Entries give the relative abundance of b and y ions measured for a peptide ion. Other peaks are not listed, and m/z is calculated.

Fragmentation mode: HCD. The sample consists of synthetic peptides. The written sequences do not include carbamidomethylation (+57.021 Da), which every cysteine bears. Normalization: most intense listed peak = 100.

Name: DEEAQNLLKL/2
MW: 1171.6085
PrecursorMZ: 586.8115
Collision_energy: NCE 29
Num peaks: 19
132.102 11 y1
245.077 100 b2
260.197 85 y2
364.737 1 y6++
373.281 23 y3
374.119 41 b3
400.255 1 y7++
445.157 15 b4
464.777 2 y8++
486.365 10 y4
573.215 6 b5
600.408 25 y5
687.258 9 b6
728.466 30 y6
799.504 67 y7
800.342 28 b7
913.426 11 b8
928.546 73 y8
1041.521 2 b9

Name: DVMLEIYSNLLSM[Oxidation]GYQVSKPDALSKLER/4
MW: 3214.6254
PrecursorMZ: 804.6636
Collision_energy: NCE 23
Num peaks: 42
175.119 9 y1
215.103 76 b2
249.157 8 y6+++
346.143 100 b3
408.751 6 y7++
417.246 2 y3
459.227 44 b4
514.790 8 y9++
564.309 3 y15+++
578.838 5 y10++
588.270 50 b5
613.321 5 y16+++
622.354 14 y11++
632.373 3 y5
642.331 19 y17+++
671.888 8 y12++
680.026 19 y18+++
701.354 27 b6
717.721 9 y19+++
735.917 12 y13++
755.735 13 y20+++
784.746 52 y21+++
817.449 7 y14++
839.100 92 y22+++
845.960 27 y15++
864.417 8 b7
876.795 69 y23+++
919.477 18 y16++
919.809 74 y24+++
951.449 5 b8
957.504 42 y25+++
962.993 84 y17++
1001.184 28 y26+++
1019.536 46 y18++
1028.573 9 y9
1076.078 13 y19++
1133.099 7 y20++
1176.615 20 y21++
1178.576 7 b10
1258.147 15 y22++
1314.689 3 y23++
1379.210 2 y24++

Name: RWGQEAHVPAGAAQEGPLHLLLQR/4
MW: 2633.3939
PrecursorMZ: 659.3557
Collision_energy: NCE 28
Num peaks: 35
175.119 3 y1
303.178 1 y2
390.248 3 y6++
416.262 3 y3
433.207 85 b7++
482.741 60 b8++
495.316 2 y8++
523.827 8 y9++
529.346 4 y4
531.267 2 b9++
557.649 37 y16+++
566.786 3 b10++
590.672 2 y17+++
595.297 2 b11++
619.311 2 b18+++
630.815 8 b12++
642.430 4 y5
657.310 4 b5
666.334 2 b13++
687.896 3 y12++
702.692 2 b20+++
723.415 2 y13++
728.347 10 b6
740.387 2 b21+++
751.926 7 y14++
779.489 3 y6
787.444 5 y15++
794.884 3 b15++
823.395 4 b16++
835.970 100 y16++
865.406 9 b7
885.505 5 y17++
964.475 15 b8
989.625 2 y8
1046.647 2 y9

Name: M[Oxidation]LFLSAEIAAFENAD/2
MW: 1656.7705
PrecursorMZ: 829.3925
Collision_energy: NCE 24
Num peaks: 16
134.045 14 y1
205.082 29 y2
261.127 42 b2
319.125 56 y3
408.195 89 b3
448.167 52 y4
521.279 34 b4
595.236 56 y5
666.273 37 y6
737.310 40 y7
808.391 79 b7
921.475 88 b8
992.512 81 b9
1063.549 100 b10
1210.618 32 b11
1339.660 29 b12

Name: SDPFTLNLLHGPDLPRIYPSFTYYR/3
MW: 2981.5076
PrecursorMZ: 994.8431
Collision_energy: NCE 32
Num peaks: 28
175.119 14 y1
203.066 5 b2
300.119 13 b3
338.182 2 y2
447.187 6 b4
548.235 14 b5
661.319 11 b6
683.351 2 y10++
731.878 14 y11++
775.362 8 b7
788.420 89 y12++
888.446 11 b8
894.459 21 y14++
922.970 91 y15++
933.446 10 y7
991.500 100 y16++
1001.530 4 b9
1048.042 62 y17++
1104.584 27 y18++
1138.589 5 b10
1161.605 64 y19++
1209.594 8 y9
1218.147 28 y20++
1268.671 31 y21++
1342.205 9 y22++
1390.732 4 y23++
1407.690 5 b13
1575.832 4 y12

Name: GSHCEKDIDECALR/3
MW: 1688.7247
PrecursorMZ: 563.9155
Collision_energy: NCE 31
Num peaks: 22
145.061 10 b2
175.119 35 y1
260.139 7 y4++
282.120 20 b3
288.203 14 y2
359.240 32 y3
407.661 36 b7++
442.150 6 b4
464.203 25 b8++
519.271 53 y4
521.717 39 b9++
571.193 12 b5
586.238 16 b10++
648.313 78 y5
699.288 13 b6
704.813 63 y11++
763.340 100 y6
773.343 26 y12++
814.315 24 b7
876.424 25 y7
927.399 8 b8
991.451 21 y8

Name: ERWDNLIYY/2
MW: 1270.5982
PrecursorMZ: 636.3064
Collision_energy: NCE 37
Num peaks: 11
182.081 38 y1
286.151 7 b2
345.145 41 y2
351.154 2 b5++
407.696 3 b6++
472.230 2 b3
587.257 36 b4
701.300 79 b5
814.384 100 b6
927.468 56 b7
1090.532 5 b8

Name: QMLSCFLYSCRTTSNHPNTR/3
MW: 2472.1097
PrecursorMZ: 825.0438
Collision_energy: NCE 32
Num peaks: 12
175.119 2 y1
260.106 5 b2
487.262 3 y4
715.831 6 y12++
797.363 16 y13++
825.396 100 y7
853.905 12 y14++
927.439 10 y15++
1007.455 12 y16++
1050.971 17 y17++
1099.482 4 b18++
1107.513 17 y18++